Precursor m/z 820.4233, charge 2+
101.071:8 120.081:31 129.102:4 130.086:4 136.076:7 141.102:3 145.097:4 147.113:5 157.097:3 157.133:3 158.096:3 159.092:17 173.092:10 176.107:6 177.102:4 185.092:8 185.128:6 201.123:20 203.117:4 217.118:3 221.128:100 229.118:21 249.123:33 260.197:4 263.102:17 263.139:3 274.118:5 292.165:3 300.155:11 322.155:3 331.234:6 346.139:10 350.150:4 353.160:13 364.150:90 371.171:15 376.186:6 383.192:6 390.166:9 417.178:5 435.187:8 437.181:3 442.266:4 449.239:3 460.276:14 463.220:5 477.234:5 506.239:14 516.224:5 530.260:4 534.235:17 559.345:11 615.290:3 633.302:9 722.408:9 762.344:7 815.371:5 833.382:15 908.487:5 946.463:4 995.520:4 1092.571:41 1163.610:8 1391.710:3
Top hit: TFDLAPSWYVEALK (near certain, 99%)
Chemical formula: C79H114N16O22 | Precursor mass error: +1.6 ppm | Matched intensity: 83% | Bonds covered: 12 of 13 | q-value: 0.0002 | Order not fixed by the main ion series: T1-F2
Fragment matches:
101.071 8 ?
120.081 31 imm F
129.102 4 y1-H2O
130.086 4 y1-NH3
136.076 7 imm Y
141.102 3 ?
145.097 4 ?
147.113 5 y1
157.097 3 PS-CO internal
157.133 3 LA-CO internal
158.096 3 ?
159.092 17 imm W
173.092 10 ?
176.107 6 ?
177.102 4 ?
185.092 8 PS internal
185.128 6 LA internal
201.123 20 DL-CO internal
203.117 4 ?
217.118 3 ?
221.128 100 a2
229.118 21 DL internal
249.123 33 b2
260.197 4 y2
263.102 17 FD internal
263.139 3 YV internal
274.118 5 SW internal
292.165 3 ?
300.155 11 DLA internal
322.155 3 WY-CO internal
331.234 6 y3
346.139 10 b3-H2O
350.150 4 WY internal
353.160 13 PSW-H2O internal
364.150 90 b3
371.171 15 PSW internal
376.186 6 FDL internal
383.192 6 ?
390.166 9 ?
417.178 5 ?
435.187 8 ?
437.181 3 SWY internal
442.266 4 y4-H2O
449.239 3 a4
460.276 14 y4
463.220 5 YVEA internal
477.234 5 b4
506.239 14 ?
516.224 5 ?
530.260 4 b5-H2O
534.235 17 PSWY internal
559.345 11 y5
615.290 3 ?
633.302 9 PSWYV internal
722.408 9 y6
762.344 7 PSWYVE internal
815.371 5 ?
833.382 15 ?
908.487 5 y7
946.463 4 ?
995.520 4 y8
1092.571 41 y9
1163.610 8 y10
1391.710 3 y12

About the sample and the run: The biological source of the sample is Synechococcus elongatus PCC 7942 = FACHB-805. Conditions of this sample: strain: PCC 7942; material: isolated thylakoid membranes; genotype: wild type; medium: BG11; treatment: growth light (40 µmol photons m-2 s-1); time: 14 days. Peptides were generated by digestion with trypsin. Tandem mass spectra were obtained on Q Exactive.